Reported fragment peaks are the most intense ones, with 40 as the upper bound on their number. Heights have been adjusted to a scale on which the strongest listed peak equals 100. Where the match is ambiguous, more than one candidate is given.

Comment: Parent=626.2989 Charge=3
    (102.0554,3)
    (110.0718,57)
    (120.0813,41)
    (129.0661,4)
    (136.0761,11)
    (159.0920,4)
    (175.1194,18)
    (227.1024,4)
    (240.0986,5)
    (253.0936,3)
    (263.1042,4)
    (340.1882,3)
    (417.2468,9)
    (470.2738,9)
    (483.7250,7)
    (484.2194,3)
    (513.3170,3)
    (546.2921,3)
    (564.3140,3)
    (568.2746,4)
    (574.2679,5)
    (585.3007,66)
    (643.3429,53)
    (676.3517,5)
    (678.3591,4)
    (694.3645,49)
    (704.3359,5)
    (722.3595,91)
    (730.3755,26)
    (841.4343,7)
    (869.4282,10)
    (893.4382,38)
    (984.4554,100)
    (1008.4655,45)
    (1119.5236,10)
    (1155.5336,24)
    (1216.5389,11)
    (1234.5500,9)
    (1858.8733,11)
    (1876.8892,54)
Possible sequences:
#1 RAIEDHFDYSPELER, 99%
Error: -0.1 ppm
Explained intensity: 93%
Bonds covered: 10 of 14
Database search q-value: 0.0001
Residues the ladder does not order: R1-E4, L13-E14
Explained peaks: 984.4554 is b8+, 722.3595 is b6+, 585.3007 is b5+, 110.0718 is immonium H, 1876.8892 is precursor+, 643.3429 is y5+, 694.3645 is a6+, 1008.4655 is y8+, 120.0813 is immonium F, 893.4382 is y7+, 730.3755 is y6+, 1155.5336 is y9+, 175.1194 is y1+, 1216.5389 is b10-H2O+, 136.0761 is immonium Y, 869.4282 is b7+, 417.2468 is y3+, 1234.5500 is b10+, 470.2738 is b4+, 483.7250 is b8-H2O++, 841.4343 is a7+, 574.2679 is b9++, 263.1042 is internal FD, 568.2746 is b5-NH3+, 227.1024 is internal PE, 546.2921 is y4+, 484.2194 is b8-NH3++, 340.1882 is internal PEL, 253.0936 is internal DH, 102.0554 is immonium E

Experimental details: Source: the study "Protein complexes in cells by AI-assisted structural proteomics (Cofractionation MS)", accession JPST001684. Taxon: Bacillus subtilis subsp. subtilis str. 168. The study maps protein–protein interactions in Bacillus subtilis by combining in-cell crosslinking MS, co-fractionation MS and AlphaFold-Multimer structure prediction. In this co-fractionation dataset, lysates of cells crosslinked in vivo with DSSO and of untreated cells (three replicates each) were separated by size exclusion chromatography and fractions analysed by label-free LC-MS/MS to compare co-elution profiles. Sample conditions: strain: 168. Proteins were digested with trypsin. The instrument used was Q Exactive.